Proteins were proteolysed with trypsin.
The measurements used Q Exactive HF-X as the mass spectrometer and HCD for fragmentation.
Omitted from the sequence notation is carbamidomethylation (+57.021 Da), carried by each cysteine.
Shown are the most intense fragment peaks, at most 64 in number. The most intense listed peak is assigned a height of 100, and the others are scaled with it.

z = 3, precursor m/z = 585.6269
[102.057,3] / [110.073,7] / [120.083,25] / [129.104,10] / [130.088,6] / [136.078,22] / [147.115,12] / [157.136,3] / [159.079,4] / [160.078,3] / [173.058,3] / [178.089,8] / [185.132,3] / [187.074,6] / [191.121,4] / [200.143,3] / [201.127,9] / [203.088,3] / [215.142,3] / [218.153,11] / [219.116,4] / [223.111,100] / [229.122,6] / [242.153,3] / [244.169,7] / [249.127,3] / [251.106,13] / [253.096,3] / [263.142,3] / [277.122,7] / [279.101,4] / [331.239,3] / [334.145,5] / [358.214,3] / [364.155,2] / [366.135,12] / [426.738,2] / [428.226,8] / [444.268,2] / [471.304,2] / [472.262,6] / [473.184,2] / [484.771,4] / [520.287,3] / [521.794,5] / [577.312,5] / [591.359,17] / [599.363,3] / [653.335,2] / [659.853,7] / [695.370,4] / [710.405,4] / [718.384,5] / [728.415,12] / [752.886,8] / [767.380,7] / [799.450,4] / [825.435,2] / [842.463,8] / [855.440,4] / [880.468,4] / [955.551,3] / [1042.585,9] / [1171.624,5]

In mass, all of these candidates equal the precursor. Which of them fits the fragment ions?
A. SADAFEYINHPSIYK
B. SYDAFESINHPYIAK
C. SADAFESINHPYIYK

Candidate B, SYDAFESINHPYIAK.

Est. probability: 99%
What each peak is:
imm E: 102.057
imm H: 110.073
imm F: 120.083
y1-H2O+: 129.104
y1-NH3+: 130.088
imm Y: 136.078
y1+: 147.115
int IA-CO: 157.136
int DA-CO: 159.079
int IA: 185.132
int DA: 187.074
int AF-CO: 191.121
y2-H2O+: 200.143
y2-NH3+: 201.127
y2+: 218.153
int AF: 219.116
a2+: 223.111
int FE-CO: 249.127
b2+: 251.106
int FE: 277.122
int YD: 279.101
y3+: 331.239
int DAF: 334.145
int FES: 364.155
b3+: 366.135
y9++: 521.794
y10-H2O++: 577.312
y5+: 591.359
y11++: 659.853
y12++: 695.370
y6+: 728.415
y13++: 752.886
y7-NH3+: 825.435
y7+: 842.463
y8+: 955.551
y9+: 1042.585
y10+: 1171.624